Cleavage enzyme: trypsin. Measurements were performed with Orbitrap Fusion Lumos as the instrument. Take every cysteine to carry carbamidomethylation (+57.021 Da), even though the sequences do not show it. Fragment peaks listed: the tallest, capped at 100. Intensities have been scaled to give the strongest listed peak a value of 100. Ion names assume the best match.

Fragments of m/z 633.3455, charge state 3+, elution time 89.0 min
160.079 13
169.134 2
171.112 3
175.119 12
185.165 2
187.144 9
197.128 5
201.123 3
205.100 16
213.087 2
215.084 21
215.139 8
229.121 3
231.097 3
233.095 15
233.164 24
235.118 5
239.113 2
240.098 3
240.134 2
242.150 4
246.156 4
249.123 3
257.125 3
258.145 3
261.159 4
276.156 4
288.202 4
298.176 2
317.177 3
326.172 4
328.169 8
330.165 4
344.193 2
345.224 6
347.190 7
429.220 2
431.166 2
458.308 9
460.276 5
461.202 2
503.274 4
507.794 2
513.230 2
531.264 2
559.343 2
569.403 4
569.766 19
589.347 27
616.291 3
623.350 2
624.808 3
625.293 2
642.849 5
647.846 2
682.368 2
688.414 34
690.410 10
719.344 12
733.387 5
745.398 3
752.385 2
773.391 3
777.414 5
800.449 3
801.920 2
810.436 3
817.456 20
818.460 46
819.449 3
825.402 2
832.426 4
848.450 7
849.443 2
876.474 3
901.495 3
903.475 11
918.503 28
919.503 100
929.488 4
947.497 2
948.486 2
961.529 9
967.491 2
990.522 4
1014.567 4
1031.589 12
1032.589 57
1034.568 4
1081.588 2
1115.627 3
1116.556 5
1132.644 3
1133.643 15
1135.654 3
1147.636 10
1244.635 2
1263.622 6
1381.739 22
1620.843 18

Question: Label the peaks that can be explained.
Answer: 276.156 y2 | 347.190 y3 | 460.276 y4 | 559.343 y5 | 777.414 y7 | 848.450 y8 | 961.529 y9 | 1147.636 y11 | 642.849 y12^2+ | 1381.739 y13 | 261.159 b2 | 258.145 y2-H2O | 330.165 y3-NH3 | 682.368 y13-H2O^2+ | 1620.843 y15-NH3 | 810.436 y15-H2O^2+ | 233.164 a2

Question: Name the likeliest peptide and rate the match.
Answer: FLQQPHSVLASMVLAEK (very high)
Apparently also in the isolation window: MTLTEVMIVAR (2+), giving 175.119 y1 | 233.095 b2 | 246.156 y2 | 345.224 y3 | 458.308 y4 | 589.347 y5 | 688.414 y6 | 817.456 y7 | 918.503 y8 | 1031.589 y9